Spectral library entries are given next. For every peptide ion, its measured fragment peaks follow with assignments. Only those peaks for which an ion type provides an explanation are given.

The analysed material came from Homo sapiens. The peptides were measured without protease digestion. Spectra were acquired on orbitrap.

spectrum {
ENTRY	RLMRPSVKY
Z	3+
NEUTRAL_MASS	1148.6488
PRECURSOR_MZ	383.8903
n,m/z,Abundance,annotation
1,112.087,0.06,imm R-NH3
2,136.076,1.00,imm Y
3,182.081,0.29,y1
4,270.193,0.09,b2
5,279.171,0.05,b4^2
6,362.208,0.06,b6-H2O^2
7,401.232,0.05,b3
8,420.747,0.05,b7^2
9,540.309,0.10,b4-NH3
10,713.423,0.26,a6
11,724.393,0.12,b6-NH3
12,741.419,0.44,b6
13,951.555,0.10,b8-NH3
14,968.583,0.36,b8
}
Certainty: 0.99

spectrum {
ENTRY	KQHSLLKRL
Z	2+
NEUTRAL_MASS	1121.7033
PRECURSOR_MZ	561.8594
n,m/z,Abundance,annotation
1,110.071,0.20,imm H
2,225.098,0.04,int. HS
3,239.150,0.09,b2-H2O
4,240.135,0.07,b2-NH3
5,257.161,0.05,b2
6,288.203,0.03,y2
7,376.209,0.03,b3-H2O
8,416.298,0.06,y3
9,529.382,0.09,y4
10,642.466,0.13,y5
11,711.489,0.02,y6-H2O
12,729.498,0.47,y6
13,848.549,0.12,y7-H2O
14,849.534,0.03,y7-NH3
15,866.557,1.00,y7
16,974.586,0.06,b8-NH3
17,976.606,0.16,y8-H2O
18,977.592,0.04,y8-NH3
19,991.617,0.03,b8
20,994.615,0.20,y8
21,1122.712,0.20,p
}
Certainty: 0.99

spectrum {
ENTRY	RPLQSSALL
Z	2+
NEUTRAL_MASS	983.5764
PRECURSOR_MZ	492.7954
n,m/z,Abundance,annotation
1,132.102,0.53,y1
2,245.186,0.11,y2
3,248.156,0.06,b4^2
4,254.161,0.06,b2
5,326.182,0.04,b6-H2O^2
6,367.245,0.04,b3
7,495.304,0.07,b4
8,582.339,0.05,b5
9,641.373,0.06,a6
10,651.357,0.22,b6-H2O
11,669.368,0.27,b6
12,712.410,1.00,a7
13,740.405,0.93,b7
}
Certainty: 0.99

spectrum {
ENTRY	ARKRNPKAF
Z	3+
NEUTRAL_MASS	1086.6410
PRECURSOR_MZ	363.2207
n,m/z,Abundance,annotation
1,120.081,1.00,imm F
2,166.086,0.43,y1
3,211.119,0.15,b2-NH3
4,226.155,0.15,int. PK
5,228.146,0.05,b2
6,305.184,0.05,b5-NH3^2
7,353.709,0.04,b6-NH3^2
8,461.789,0.07,b8^2
9,598.390,0.09,a5
10,609.357,0.15,b5-NH3
11,626.384,0.23,b5
12,723.437,0.21,b6
13,834.505,0.27,b7-NH3
14,851.532,0.66,b7
15,894.573,0.51,a8
16,904.561,0.22,b8-H2O
17,922.572,0.13,b8
}
Certainty: 0.99

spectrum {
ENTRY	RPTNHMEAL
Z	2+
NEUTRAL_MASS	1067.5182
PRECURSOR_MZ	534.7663
n,m/z,Abundance,annotation
1,110.071,0.35,imm H
2,112.087,0.02,imm R-NH3
3,132.102,0.07,y1
4,203.139,0.03,y2
5,233.095,0.02,int. ME-CO
6,254.161,0.02,b2
7,261.091,0.05,int. ME
8,295.146,0.04,b5-NH3^2
9,360.176,0.02,b6-H2O^2
10,425.187,0.02,b7-NH3^2
11,441.257,0.02,a4
12,469.251,0.22,b4
13,578.316,0.39,a5
14,589.284,0.06,b5-NH3
15,606.310,1.00,b5
16,709.357,0.13,a6
17,737.351,0.11,b6
18,866.393,0.26,b7
}
Certainty: 0.99